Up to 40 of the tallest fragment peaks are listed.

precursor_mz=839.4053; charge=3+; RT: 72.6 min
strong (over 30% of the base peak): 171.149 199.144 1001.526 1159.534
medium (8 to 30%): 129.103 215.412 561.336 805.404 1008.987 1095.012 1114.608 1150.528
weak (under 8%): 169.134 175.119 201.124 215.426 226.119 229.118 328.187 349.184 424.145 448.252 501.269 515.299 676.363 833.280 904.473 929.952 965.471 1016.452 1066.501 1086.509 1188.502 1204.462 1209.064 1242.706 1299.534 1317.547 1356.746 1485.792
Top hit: VVEGDSAEEDENKLPVEDIVSSR (99%)
Mods: none | Elemental formula: C104H170N28O44 | Monoisotopic mass: 2515.1926 Da | Precursor mass error: +0.6 ppm | Matched intensity: 84% | Bond coverage: 19 of 22 | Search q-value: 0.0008 | Measured neutral mass: 2515.194 Da | Stretches of unproven order: E8-D10
Assignments: 1001.526 -> y9, 171.149 -> a2, 199.144 -> b2, 1159.534 -> y21²⁺, 1095.012 -> y20²⁺, 1114.608 -> y10, 805.404 -> y7, 1008.987 -> y18²⁺, 561.336 -> y5, 1150.528 -> y21-H2O²⁺, 501.269 -> y9²⁺, 349.184 -> y3, 676.363 -> y6, 448.252 -> y4, 229.118 -> VE internal, 904.473 -> y8, 965.471 -> y17²⁺, 328.187 -> b3, 201.124 -> VE-CO internal, 929.952 -> y16²⁺, 1356.746 -> y12, 1485.792 -> y13, 175.119 -> y1, 1086.509 -> y20-NH3²⁺, 1209.064 -> y22²⁺, 1242.706 -> y11, 1066.501 -> y19²⁺

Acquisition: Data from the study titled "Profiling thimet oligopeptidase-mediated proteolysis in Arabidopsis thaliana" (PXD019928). Taxonomy: Arabidopsis thaliana. Experimental condition: strain: Col-0; material: leaf (rosette); genotype: wild type; time: 6 weeks; extract: TCA/acetone extract, SCX peptide enrichment. Proteolysis: trypsin. The instrument in this experiment was Q Exactive HF-X.